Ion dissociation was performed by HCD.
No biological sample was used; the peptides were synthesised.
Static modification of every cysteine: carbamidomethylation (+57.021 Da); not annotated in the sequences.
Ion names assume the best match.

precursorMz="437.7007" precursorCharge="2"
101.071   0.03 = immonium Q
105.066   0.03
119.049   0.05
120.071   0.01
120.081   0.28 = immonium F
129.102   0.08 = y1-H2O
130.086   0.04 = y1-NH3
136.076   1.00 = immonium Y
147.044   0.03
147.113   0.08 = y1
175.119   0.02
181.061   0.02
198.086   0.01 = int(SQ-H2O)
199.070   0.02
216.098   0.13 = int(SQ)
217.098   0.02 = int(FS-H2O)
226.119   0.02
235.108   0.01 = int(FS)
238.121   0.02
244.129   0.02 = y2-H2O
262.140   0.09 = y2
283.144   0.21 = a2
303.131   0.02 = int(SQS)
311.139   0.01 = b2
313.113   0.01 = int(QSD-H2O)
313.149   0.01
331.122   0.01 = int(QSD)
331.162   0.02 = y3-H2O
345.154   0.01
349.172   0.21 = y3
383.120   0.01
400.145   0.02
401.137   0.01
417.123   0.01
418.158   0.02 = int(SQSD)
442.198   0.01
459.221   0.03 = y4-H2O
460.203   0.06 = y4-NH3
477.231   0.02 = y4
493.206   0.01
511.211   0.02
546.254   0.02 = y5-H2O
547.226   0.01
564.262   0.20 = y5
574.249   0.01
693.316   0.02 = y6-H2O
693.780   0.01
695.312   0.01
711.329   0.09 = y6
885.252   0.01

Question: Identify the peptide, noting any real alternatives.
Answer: YFSQSDK, near certain

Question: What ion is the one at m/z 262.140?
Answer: The ion y2 gives the peak at m/z 262.140; it corresponds to the last 2 residues (DK), charge 1+.

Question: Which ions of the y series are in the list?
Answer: y1, y2, y3, y4, y5 and y6.

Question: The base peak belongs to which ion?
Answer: The peak at m/z 136.076 belongs to immonium Y, i.e. the immonium ion of tyrosine.